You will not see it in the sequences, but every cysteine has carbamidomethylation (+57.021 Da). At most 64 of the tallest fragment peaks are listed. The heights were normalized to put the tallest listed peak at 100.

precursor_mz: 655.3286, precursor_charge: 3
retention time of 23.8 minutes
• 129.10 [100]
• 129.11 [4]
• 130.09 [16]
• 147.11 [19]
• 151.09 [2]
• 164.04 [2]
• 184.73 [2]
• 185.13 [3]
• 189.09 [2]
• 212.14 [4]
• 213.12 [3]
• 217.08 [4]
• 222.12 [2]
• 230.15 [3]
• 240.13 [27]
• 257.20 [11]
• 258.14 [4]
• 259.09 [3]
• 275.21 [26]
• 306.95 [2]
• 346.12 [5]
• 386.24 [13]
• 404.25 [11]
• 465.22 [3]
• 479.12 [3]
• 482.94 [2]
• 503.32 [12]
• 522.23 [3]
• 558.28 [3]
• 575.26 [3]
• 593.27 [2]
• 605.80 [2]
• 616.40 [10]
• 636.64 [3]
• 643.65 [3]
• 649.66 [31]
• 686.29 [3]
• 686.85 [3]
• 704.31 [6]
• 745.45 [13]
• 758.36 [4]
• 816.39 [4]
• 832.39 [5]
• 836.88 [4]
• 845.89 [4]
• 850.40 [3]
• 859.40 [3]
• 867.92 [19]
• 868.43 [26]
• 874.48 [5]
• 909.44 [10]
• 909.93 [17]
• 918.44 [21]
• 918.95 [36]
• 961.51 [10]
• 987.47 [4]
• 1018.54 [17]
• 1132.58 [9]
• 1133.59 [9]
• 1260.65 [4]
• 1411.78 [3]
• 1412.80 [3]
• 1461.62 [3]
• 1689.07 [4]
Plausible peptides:
1) KTSEEEKNGSEELVEKK: 0.99
PTMs: none
Chemical formula: C81H138N22O34
Source protein: Integrin-linked kinase-associated serine/threonine phosphatase 2C (ILKAP, Q9H0C8)
Residues: 80-96
Organism: Homo sapiens
Measured neutral mass: 1962.964 Da
Order taken from the database: S3-E5
Matched peaks: 129.10: y1-H2O, 130.09: y1-NH3, 147.11: y1, 189.09: internal-TS, 212.14: b2-H2O, 213.12: b2-NH3, 217.08: internal-SE, 230.15: b2, 240.13: internal-EK-H2O, 257.20: y2-H2O, 258.14: internal-EK, 259.09: internal-EE, 275.21: y2, 346.12: internal-SEE, 386.24: y3-H2O, 404.25: y3, 465.22: b8-NH3^2, 503.32: y4, 558.28: y10-NH3^2, 575.26: b5, 616.40: y5, 649.66: precursor-NH3^3, 686.29: b6-H2O, 686.85: y12-NH3^2, 704.31: b6, 745.45: y6, 832.39: b7, 836.88: b15-NH3^2, 859.40: y15-NH3^2, 867.92: y15^2, 868.43: y15^2 isotope, 874.48: y7, 909.44: b16^2, 909.93: y16-NH3^2, 918.44: y16^2, 918.95: y16^2 isotope, 961.51: y8, 1018.54: y9, 1132.58: y10, 1133.59: y10 isotope, 1260.65: y11

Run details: The sample derives from Homo sapiens. Digestion was done with trypsin. The peptide ions were fragmented by HCD.